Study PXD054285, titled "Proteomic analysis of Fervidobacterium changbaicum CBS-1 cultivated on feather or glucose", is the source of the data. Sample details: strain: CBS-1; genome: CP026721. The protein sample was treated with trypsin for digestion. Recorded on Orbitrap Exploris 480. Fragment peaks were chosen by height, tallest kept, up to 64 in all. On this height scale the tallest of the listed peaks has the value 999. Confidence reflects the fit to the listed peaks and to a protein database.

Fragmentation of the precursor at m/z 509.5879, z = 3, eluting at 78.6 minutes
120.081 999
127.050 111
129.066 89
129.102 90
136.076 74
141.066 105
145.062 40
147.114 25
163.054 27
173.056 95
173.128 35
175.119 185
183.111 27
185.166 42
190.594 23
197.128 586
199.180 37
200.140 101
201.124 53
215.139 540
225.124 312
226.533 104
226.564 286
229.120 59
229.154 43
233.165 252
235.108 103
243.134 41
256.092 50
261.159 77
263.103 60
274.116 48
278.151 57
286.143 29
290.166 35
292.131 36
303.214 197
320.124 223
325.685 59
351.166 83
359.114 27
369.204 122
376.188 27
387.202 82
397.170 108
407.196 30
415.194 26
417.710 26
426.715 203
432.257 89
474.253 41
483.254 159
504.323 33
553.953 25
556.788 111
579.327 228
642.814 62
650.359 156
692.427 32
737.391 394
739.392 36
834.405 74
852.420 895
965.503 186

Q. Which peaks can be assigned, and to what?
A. {"imm. F": 120.081, "y7": 852.420, "a2": 215.139, "y6": 737.391, "b2-H2O": 225.124, "int FI-CO": 233.165, "y4": 579.327, "int GDF": 320.124, "y7^2+": 426.715, "y2": 303.214, "y8": 965.503, "y1": 175.119, "y8^2+": 483.254, "y5": 650.359, "y6^2+": 369.204, "y9^2+": 556.788, "b4-H2O": 397.170, "int DF-CO": 235.108, "int GD": 173.056, "y3": 432.257, "int FI": 261.159, "y7-H2O": 834.405, "y11^2+": 642.814, "int DF": 263.103, "y5^2+": 325.685, "int ID": 229.120, "int ID-CO": 201.124, "b2": 243.134, "y8-H2O^2+": 474.253, "int GD-CO": 145.062, "y4^2+": 290.166, "int DFI": 376.188, "y7-H2O^2+": 417.710}

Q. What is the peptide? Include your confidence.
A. ELGDFIDSAFEKR
Assignment confidence: 99%

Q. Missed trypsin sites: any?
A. missed=1; after K12.

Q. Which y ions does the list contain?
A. y1, y2, y3, y4, y5, y6, y7, y8, y9 and y11.

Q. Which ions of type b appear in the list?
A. b2.

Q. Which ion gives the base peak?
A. Peak at m/z 120.081, assigned imm. F: the immonium ion of phenylalanine.